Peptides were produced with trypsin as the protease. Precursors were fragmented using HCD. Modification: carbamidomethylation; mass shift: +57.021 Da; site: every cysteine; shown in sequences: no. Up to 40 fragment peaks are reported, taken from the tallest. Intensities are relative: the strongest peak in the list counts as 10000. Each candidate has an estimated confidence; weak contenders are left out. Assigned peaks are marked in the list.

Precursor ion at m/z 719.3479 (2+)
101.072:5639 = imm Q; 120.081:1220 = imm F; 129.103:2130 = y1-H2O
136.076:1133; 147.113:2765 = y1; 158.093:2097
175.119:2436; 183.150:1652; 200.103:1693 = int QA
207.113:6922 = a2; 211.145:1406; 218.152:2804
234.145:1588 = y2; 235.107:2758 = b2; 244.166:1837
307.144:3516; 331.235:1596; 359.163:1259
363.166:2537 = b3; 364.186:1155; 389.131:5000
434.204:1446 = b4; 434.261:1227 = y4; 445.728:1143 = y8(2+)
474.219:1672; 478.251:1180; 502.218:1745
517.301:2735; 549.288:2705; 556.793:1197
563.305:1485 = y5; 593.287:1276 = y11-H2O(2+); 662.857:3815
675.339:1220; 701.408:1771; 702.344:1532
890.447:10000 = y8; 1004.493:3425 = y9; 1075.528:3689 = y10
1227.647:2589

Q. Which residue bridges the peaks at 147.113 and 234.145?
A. The residue matching the gap of 87.032 is serine (S), residue mass 87.032.

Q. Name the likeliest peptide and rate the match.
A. SFQANPTEESISK, near certain

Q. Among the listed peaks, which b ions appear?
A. b2, b3 and b4.